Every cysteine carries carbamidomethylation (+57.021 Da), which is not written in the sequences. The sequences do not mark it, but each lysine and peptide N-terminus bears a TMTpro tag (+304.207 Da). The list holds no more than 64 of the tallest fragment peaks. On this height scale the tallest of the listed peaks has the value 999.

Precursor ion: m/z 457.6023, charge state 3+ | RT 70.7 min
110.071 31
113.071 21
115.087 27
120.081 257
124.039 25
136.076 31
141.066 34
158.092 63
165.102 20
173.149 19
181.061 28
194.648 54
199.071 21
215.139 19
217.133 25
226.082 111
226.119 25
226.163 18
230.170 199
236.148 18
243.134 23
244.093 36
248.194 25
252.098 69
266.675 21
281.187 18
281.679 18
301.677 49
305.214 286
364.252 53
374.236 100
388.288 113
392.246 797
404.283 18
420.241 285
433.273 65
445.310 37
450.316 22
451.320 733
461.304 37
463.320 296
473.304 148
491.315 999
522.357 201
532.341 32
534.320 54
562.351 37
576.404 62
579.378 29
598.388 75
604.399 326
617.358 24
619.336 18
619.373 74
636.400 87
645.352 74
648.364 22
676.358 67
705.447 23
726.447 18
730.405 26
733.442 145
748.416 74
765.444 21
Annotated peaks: 451.320 y(1), 305.214 tag ion, 120.081 immonium F, 598.388 y(2), 676.358 b(4), 433.273 b(1), 534.320 a(2), 648.364 a(4), 619.336 b(3), 226.163 y(1) 2+
Sequence: QEGGPFK
Confidence: more likely than not, 75%
Other contenders: none of these [less likely, 25%]
Neutral mass: 1369.785 Da

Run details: The sample analysed here came from Homo sapiens. Enzymatic digestion was performed using trypsin. Spectra from Orbitrap Exploris 480, fragmentation method HCD.